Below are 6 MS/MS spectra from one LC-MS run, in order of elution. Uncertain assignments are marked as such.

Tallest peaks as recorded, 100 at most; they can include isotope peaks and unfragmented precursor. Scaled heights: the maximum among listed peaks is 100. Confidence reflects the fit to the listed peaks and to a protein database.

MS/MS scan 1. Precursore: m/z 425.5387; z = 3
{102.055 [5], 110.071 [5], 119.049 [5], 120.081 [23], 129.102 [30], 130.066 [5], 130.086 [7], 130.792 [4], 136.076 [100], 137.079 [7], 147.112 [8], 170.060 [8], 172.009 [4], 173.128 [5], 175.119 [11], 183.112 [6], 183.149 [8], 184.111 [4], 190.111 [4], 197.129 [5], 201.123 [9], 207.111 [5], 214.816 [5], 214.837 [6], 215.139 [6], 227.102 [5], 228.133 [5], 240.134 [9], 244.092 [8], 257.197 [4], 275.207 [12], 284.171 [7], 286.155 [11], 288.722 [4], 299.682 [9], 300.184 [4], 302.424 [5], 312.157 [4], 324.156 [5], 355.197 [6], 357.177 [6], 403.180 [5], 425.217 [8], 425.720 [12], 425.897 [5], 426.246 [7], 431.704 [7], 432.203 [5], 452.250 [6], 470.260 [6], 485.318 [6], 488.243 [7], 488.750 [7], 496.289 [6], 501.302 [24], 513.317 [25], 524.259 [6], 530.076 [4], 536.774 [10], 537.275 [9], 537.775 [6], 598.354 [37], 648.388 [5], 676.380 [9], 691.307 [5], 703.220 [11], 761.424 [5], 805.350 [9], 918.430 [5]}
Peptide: LNEINYEDHK
Match probability: 0.85
Theoretical neutral mass: 1273.5939 Da
Matched intensity: 34%
Organism: Homo sapiens
Order not fixed by the main ion series: L1-N2, Y6-D8
Identified fragments:
147.11,y1
284.17,y2
691.31,y5
805.35,y6
403.18,y6++
918.43,y7
228.13,b2
357.18,b3
470.26,b4
129.10,y1-H2O
130.09,y1-NH3
452.25,b4-H2O
102.06,imm E
110.07,imm H
136.08,imm Y
137.08,imm Y isotope

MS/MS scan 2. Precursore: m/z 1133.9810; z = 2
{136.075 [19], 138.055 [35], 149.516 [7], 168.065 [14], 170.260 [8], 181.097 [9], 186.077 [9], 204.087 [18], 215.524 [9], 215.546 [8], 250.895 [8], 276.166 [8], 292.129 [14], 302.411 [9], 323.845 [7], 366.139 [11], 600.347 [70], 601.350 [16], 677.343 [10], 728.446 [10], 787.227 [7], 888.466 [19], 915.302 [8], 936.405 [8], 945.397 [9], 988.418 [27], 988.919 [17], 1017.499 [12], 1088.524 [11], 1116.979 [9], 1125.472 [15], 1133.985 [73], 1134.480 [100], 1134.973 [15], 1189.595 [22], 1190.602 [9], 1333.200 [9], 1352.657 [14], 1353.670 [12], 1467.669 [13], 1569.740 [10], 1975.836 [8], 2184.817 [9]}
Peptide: YQSC[+57.0215]C[+57.0215]TDYTAEC[+57.0215]KPQVTR
Match probability: 0.99
Theoretical neutral mass: 2265.9453 Da
Matched intensity: 69%
Organism: Homo sapiens
Order not fixed by the main ion series: Y1-Q2, S3-T6, T9-A10, P14-V16, T17-R18
Identified fragments:
276.17,y2
600.35,y5
728.45,y6
888.47,y7
1017.50,y8
1189.60,y10
1352.66,y11
1467.67,y12
1975.84,y16
988.42,y16++
292.13,b2
915.30,b7
936.41,y15-NH3++
1125.47,precursor-NH3++
1133.99,precursor++
136.08,imm Y
601.35,y5 isotope
988.92,y16++ isotope
1134.48,precursor++ isotope
1134.97,precursor++ 2nd isotope
1190.60,y10 isotope
1353.67,y11 isotope

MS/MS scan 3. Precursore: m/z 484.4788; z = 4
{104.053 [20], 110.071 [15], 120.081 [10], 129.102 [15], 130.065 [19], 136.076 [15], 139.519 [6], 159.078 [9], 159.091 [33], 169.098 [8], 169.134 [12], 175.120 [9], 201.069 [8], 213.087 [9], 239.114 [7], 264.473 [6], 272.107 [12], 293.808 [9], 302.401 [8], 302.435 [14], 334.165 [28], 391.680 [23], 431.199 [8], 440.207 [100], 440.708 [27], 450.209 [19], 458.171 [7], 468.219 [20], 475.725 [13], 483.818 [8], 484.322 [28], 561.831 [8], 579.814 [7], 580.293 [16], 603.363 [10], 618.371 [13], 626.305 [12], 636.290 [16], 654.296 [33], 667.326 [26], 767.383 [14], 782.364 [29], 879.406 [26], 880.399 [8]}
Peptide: HTASAWLMSAPN[+0.9840]SGPHNR
Match probability: 0.99
Theoretical neutral mass: 1933.8853 Da
Matched intensity: 67%
Organism: Homo sapiens
Order not fixed by the main ion series: H1-T2, A3-A5, M8-S9, G14-N17
Identified fragments:
175.12,y1
580.29,y5
667.33,y6
334.17,y6++
391.68,y7++
879.41,y8
440.21,y8++
293.81,y8+++
475.73,y9++
239.11,b2
468.22,b5
654.30,b6
767.38,b7
431.20,y8-H2O++
450.21,b5-H2O
636.29,b6-H2O
626.31,a6
159.08,AS internal
169.10,AP internal
213.09,PN[+0.9840] internal
104.05,imm M
110.07,imm H
159.09,imm W
440.71,y8++ isotope

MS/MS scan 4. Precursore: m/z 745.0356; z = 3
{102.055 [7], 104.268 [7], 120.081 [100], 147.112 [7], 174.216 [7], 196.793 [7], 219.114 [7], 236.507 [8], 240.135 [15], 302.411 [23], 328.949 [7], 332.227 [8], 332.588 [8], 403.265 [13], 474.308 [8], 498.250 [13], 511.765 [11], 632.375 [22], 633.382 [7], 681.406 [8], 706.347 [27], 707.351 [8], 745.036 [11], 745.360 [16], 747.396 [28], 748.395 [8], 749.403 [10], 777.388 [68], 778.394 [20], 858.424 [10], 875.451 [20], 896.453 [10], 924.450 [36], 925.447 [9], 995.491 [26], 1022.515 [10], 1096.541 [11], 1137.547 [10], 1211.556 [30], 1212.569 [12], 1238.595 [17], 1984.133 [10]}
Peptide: RLYGSEAFATDFQDSAAAK[+57.0215]K
Match probability: 0.90
Theoretical neutral mass: 2232.0811 Da
Matched intensity: 82%
Organism: Homo sapiens
Order not fixed by the main ion series: R1-E6, S15-A16
Identified fragments:
147.11,y1
332.23,y2
403.27,y3
474.31,y4
632.38,y6
747.40,y7
875.45,y8
1022.52,y9
511.77,y9++
1137.55,y10
1238.60,y11
706.35,b6
777.39,b7
924.45,b8
995.49,b9
498.25,b9++
1096.54,b10
1211.56,b11
858.42,y8-NH3
896.45,a8
745.04,precursor+++
219.11,AF internal
102.06,imm E
120.08,imm F
633.38,y6 isotope
707.35,b6 isotope
748.40,y7 isotope
778.39,b7 isotope
925.45,b8 isotope
1212.57,b11 isotope

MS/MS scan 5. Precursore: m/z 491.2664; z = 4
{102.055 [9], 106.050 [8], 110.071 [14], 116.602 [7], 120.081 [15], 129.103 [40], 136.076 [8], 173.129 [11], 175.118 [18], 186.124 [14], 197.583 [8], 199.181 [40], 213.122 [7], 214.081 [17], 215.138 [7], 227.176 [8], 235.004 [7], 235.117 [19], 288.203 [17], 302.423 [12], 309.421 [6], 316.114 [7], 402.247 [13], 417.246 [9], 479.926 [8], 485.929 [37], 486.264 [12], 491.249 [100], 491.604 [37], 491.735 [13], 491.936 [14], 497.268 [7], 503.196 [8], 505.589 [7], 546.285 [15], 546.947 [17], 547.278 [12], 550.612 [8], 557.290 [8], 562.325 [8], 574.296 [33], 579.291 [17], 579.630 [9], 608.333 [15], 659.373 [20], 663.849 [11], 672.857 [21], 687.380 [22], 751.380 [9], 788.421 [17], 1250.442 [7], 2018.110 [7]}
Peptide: LLPHANEVSQK[+58.0055]IGDNLR
Match probability: 0.65
Identified fragments:
175.12,y1
288.20,y2
402.25,y3
574.30,y5
687.38,y6
751.38,y13++
546.95,y14+++
579.29,y15+++
227.18,b2
199.18,a2
102.06,imm E
110.07,imm H
547.28,y14+++ isotope
579.63,y15+++ isotope

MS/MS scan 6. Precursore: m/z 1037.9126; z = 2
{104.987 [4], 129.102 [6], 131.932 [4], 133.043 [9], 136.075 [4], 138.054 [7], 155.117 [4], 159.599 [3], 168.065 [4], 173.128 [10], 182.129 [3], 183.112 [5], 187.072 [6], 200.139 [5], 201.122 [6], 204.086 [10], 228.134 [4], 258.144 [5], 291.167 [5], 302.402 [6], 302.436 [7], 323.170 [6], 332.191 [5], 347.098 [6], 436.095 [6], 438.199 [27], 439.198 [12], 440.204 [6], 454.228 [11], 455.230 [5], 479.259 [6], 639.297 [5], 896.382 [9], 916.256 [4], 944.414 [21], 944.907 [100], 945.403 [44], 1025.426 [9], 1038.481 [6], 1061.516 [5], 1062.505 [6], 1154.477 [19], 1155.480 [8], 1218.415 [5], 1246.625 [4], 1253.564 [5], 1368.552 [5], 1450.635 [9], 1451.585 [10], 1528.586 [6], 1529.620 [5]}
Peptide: SLGEC[+57.0215]C[+57.0215]DVED[-18.0106]STTC[+57.0215]FNAK
Match probability: 0.35
Next best: SLGEC[+57.0215]C[+57.0215]DVEDS[-18.0106]TTC[+57.0215]FNAK, probability 0.20; SLGEC[+57.0215]C[+57.0215]DVEDST[-18.0106]TC[+57.0215]FNAK, probability 0.15; SLGEC[+57.0215]C[+57.0215]DVEDSTT[-18.0106]C[+57.0215]FNAK, probability 0.15
Organism: Homo sapiens
Identified fragments, assuming the first:
332.19,y3
479.26,y4
639.30,y5
1025.43,y9
1154.48,y10
1253.56,y11
1368.55,y12
1528.59,y13
201.12,b2
258.14,b3
129.10,y1-H2O
200.14,y2-H2O
183.11,b2-H2O
173.13,a2
347.10,GEC[+57.0215] internal
436.10,C[+57.0215]C[+57.0215]D internal
133.04,imm C(cam)
1155.48,y10 isotope

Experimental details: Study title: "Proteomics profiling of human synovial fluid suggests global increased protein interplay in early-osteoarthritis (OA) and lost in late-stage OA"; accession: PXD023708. In terms of species, the sample is from Homo sapiens. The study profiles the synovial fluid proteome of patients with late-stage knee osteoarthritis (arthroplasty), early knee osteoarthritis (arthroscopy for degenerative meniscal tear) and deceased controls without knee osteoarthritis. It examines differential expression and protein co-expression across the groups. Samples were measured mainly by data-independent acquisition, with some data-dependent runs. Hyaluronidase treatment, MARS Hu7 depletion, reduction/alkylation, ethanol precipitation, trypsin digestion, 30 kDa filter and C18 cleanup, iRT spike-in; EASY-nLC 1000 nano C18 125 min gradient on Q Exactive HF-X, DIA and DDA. The sample: material: synovial fluid; clinical group: knee osteoarthritis. Proteins were digested with trypsin. Fragmentation by HCD; spectra measured on Q Exactive HF-X.